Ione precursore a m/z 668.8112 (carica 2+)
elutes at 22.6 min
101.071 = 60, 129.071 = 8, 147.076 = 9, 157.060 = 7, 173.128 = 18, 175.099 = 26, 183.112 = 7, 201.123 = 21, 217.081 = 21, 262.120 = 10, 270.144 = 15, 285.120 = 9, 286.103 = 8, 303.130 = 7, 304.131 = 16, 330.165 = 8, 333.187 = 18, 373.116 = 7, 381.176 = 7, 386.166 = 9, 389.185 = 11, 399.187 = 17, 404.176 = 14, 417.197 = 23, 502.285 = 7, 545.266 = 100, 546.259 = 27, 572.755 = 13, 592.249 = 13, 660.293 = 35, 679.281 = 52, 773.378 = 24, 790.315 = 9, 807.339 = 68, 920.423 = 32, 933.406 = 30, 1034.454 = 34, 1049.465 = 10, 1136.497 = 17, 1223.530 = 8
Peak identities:
592.249 y(4)
679.281 y(5) +S
807.339 y(6) +Q
404.176 y(6)++
920.423 y(7) +I
1049.465 y(8) +E
1136.497 y(9) +S
1223.530 y(10) +S
201.123 b(2) +LS
417.197 b(4) +SE
790.315 y(6)-NH3
183.112 b(2)-H2O
270.144 b(3)-H2O
399.187 b(4)-H2O
173.128 a(2)
660.293 p-NH3++
217.081 internal SE
330.165 internal SEI
101.071 Q immonium
ID: LSSEIQSC[Carbamidomethyl]QER, confident
Mods: carbamidomethylation on C8
Formula: C52H89N17O22S
Monoisotopic mass: 1335.6089 Da
Mass error: -0.8 ppm
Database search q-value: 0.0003
Residues the ladder does not order: C8-R11

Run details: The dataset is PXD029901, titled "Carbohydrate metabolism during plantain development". Sample organism: Musa AAB Group. Conditions of this sample: material: fruit pulp; extract: phenol extraction, ammonium acetate precipitation, tryptic digest. The sample was digested using trypsin. The mass spectrometer was Q Exactive.